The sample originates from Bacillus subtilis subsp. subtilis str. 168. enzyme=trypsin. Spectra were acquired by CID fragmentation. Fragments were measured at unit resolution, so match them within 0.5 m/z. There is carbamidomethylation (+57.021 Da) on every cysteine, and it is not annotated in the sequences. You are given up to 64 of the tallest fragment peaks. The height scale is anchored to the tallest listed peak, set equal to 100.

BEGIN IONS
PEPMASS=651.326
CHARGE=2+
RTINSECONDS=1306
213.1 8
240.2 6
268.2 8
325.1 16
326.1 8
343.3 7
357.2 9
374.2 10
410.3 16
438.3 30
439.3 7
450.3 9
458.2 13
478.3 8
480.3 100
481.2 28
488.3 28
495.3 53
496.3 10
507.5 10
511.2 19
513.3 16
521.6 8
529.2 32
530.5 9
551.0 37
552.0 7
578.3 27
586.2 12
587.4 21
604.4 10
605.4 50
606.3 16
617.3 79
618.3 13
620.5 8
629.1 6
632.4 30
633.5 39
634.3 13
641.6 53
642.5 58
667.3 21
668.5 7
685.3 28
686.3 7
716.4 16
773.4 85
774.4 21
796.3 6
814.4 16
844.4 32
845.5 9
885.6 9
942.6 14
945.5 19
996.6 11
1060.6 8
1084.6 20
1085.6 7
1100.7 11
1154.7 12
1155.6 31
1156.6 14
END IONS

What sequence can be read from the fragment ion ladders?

Precursor m/z 651.326 at 2+ works out to 1300.637 Da neutral mass.

y series, read from the C-terminus, beginning at water plus a proton (19.018):
y(n) 374.2: +355.2 = a gap (residues unknown)
y(n) 488.3: +114.1 = N
y(n) 617.3: +129.0 = E
y(n) 716.4: +99.1 = V
y(n) 773.4: +57.0 = G
y(n) 844.4: +71.0 = A
y(n) 945.5: +101.1 = T
y(n) 1060.6: +115.1 = D
Gap from the last y ion to MH+: 241.0 = a mass that would fit K/Q + L/I

b ladder, read from the N-terminal end, beginning with a proton (1.007):
b(n) 357.2: +356.2 = a gap (residues unknown)
b(n) 458.2: +101.0 = T
b(n) 529.2: +71.0 = A
b(n) 586.2: +57.0 = G
b(n) 685.3: +99.1 = V
b(n) 814.4: +129.1 = E
b(n) 1084.6: +270.2 = a mass that would fit N + R
b(n) 1155.6: +71.0 = A
Whole peptide (MH+, less water) minus the last b ion: 128.0 = K/Q

Between the cleavages of b 1084.6 and y 374.2, by the precursor mass: 156.1 = R

These steps get as far as <gap 241.0>DTAGVENRA(K/Q), leaving the gaps open.

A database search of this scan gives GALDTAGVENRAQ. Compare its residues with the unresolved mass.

- GAL: calculated 241.143, observed 241.0
Calculated mass 1300.637 Da; observed 1300.637 Da.

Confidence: near certain
Peak labels:
357.2: b(4)
374.2: y(3)
458.2: b(5)
488.3: y(4)
511.2: b(6)-18
529.2: b(6)
578.3: b(12)^2+ or y(11)-18^2+
586.2: b(7)
587.4: y(11)^2+
617.3: y(5)
618.3: y(5) isotope
642.5: precursor-18^2+
667.3: b(8)-18
668.5: b(8)-18 isotope
685.3: b(8)
686.3: b(8) isotope
716.4: y(6)
773.4: y(7)
774.4: y(7) isotope
796.3: b(9)-18
814.4: b(9)
844.4: y(8)
845.5: y(8) isotope
945.5: y(9)
1060.6: y(10)
1084.6: b(11)
1085.6: b(11) isotope
1155.6: b(12)